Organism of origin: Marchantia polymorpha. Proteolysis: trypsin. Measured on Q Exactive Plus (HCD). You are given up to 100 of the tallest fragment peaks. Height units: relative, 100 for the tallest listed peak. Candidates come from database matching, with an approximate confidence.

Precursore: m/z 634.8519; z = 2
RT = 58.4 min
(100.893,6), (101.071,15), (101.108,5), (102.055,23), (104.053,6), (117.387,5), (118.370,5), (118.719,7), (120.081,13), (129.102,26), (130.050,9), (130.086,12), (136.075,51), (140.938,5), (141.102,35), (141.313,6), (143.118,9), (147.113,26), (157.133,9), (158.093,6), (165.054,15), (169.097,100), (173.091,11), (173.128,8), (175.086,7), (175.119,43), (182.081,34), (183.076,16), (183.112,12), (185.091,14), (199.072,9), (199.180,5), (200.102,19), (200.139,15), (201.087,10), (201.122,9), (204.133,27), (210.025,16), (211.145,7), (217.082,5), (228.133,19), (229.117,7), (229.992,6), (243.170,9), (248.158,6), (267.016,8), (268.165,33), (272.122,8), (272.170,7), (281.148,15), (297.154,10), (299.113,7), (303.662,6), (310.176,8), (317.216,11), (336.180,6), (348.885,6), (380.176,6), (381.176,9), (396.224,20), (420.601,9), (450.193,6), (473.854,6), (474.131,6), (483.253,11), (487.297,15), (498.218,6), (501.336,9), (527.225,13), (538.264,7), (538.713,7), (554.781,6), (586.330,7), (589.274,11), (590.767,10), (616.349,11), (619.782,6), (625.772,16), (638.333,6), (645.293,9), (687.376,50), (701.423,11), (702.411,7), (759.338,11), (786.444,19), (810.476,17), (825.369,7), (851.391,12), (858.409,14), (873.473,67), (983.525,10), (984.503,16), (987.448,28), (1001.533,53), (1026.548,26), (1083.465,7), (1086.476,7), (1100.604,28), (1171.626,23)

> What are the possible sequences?
PAVQSVAEAIQR [0.99]

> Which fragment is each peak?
{"y1": 175.12, "y4": 487.30, "y6": 687.38, "y7": 786.44, "y8": 873.47, "y9": 1001.53, "y10": 1100.60, "y11++": 586.33, "b2": 169.10, "b3": 268.17, "b4": 396.22, "b5": 483.25, "y1-NH3": 158.09, "y9-H2O": 983.53, "y9-NH3": 984.50, "a2": 141.10, "internal AEA": 272.12, "imm Q": 101.07, "imm E": 102.06}

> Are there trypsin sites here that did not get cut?
No missed sites.

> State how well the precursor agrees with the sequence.
The theoretical m/z is 634.8515, which gives an error of +0.6 ppm.

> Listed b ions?
b2, b3, b4 and b5.

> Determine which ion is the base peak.
Peak m/z 169.097 -> b2: the first 2 residues (PA), charge 1+.